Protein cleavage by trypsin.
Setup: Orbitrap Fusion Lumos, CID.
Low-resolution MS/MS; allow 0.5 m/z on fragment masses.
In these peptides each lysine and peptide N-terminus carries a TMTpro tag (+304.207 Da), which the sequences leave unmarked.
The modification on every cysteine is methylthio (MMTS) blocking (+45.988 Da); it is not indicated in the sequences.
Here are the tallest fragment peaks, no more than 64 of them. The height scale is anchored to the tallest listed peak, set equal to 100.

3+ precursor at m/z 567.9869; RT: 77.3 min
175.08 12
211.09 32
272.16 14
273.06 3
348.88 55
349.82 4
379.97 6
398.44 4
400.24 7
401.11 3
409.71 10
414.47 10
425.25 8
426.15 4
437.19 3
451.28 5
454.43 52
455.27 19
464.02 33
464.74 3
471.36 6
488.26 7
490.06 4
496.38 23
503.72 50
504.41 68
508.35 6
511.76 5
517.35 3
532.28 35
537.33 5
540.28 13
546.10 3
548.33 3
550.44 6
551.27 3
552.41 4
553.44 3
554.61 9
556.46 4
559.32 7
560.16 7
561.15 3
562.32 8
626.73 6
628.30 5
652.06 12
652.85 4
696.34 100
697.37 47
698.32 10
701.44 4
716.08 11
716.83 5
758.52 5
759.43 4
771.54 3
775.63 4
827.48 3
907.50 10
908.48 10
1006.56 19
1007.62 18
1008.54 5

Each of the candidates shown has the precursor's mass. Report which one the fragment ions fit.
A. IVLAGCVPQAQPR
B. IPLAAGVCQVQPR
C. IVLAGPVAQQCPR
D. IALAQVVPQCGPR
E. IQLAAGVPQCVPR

A: IVLAGCVPQAQPR.

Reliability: 0.99
Fragment matches:
m/z 175.08: y(1) +R
m/z 272.16: y(2) +P
m/z 400.24: y(3) +Q
m/z 471.36: y(4) +A
m/z 696.34: y(6) +PQ
m/z 348.88: y(6)^2
m/z 398.44: y(7)^2 +V
m/z 517.35: b(2) +IV
m/z 701.44: b(4) +LA
m/z 758.52: b(5) +G
m/z 907.50: b(6) +C
m/z 454.43: b(6)^2
m/z 1006.56: b(7) +V
m/z 503.72: b(7)^2
m/z 552.41: b(8)^2 +P
m/z 652.06: b(10)^2 +QA
m/z 716.08: b(11)^2 +Q
m/z 697.37: y(6) iso1